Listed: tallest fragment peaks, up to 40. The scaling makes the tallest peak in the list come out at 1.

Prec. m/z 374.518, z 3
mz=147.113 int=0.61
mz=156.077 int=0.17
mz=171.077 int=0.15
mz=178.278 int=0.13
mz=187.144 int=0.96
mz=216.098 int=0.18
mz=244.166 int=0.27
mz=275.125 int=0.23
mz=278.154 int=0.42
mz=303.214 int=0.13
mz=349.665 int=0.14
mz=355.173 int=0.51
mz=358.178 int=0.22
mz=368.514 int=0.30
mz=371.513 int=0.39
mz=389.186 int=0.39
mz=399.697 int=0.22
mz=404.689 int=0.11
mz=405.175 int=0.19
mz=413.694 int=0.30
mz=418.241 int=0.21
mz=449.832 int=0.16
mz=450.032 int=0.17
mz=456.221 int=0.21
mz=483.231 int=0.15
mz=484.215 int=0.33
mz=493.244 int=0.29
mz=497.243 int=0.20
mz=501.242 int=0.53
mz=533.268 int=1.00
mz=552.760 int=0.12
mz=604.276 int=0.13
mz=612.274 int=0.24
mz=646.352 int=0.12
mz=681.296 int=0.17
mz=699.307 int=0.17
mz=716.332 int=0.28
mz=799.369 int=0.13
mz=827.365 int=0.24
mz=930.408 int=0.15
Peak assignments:
- y1, 147.113
- y2, 278.154
- y4, 493.244
- y8 2+, 497.243
- b2, 216.098
- b4, 501.242
- b6, 716.332
- y3-NH3, 389.186
- y5-NH3, 604.276
- b3-NH3, 355.173
- b4-H2O, 483.231
- b4-NH3, 484.215
- b5-NH3, 612.274
- b6-NH3, 699.307
- b6-H2O 2+, 349.665
- b7-NH3, 827.365
- b7-H2O 2+, 413.694
- p-H2O 3+, 368.514
Top hit: QSREQSQMK - high
Modified residues: none | Chemical formula: C43H76N16O17S | Monoisotopic mass: 1120.5295 Da | Matched intensity: 49% | Cleavages seen: 7 of 8 | Protein: Liprin-alpha-1 (PPFIA1, Q13136) | Protein positions: 262-270 | Organism: Homo sapiens | Neutral mass: 1120.532 Da | Residues the ladder does not order: R3-E4

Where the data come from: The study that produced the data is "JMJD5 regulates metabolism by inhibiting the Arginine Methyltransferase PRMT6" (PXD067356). The study's record names Homo sapiens and Mus musculus. Sample conditions: genotype: JMJD5 wild type. The peptides result from digestion with trypsin. MS/MS on Orbitrap Fusion Lumos, fragmentation by HCD.